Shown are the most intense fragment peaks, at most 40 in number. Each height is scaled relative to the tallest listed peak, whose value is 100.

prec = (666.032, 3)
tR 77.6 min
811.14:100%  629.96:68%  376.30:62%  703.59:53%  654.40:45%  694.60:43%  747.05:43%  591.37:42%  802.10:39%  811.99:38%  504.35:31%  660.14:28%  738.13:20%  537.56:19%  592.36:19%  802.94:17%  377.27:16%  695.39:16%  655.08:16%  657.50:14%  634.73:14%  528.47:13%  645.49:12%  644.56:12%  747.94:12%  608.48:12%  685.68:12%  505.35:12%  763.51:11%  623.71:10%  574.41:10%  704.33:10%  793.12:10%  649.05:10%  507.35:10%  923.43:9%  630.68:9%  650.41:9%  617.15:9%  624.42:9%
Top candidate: K[TMT6plex]GDTVELTC[Carbamidomethyl]TASQK[TMT6plex] (prob. 0.60) or [TMT6plex]-KGDTVELTC[Carbamidomethyl]TASQK[TMT6plex] (prob. 0.10)
Localization is not certain.
Neutral mass: 1995.074 Da
Peak assignments, assuming the first:
- 376.30: y1
- 377.27: y1 isotope
- 504.35: y2
- 505.35: y2 isotope
- 528.47: b8-H2O++
- 537.56: b8++
- 574.41: y3-NH3
- 591.37: y3
- 592.36: y3 isotope
- 608.48: b9-H2O++
- 645.49: y4-NH3
- 660.14: precursor-H2O+++
- 694.60: b11-H2O++
- 703.59: b11++
- 747.05: b12++
- 763.51: y5
- 802.10: b13-H2O++
- 811.14: b13++
- 923.43: y6

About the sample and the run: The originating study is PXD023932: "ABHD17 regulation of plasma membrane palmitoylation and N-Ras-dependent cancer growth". This one is from Homo sapiens. Conditions of this sample: strain: OCI-AML3; material: cells. The sample was digested using trypsin. These are CID spectra. The fragment scans are low resolution (about ±0.5 m/z).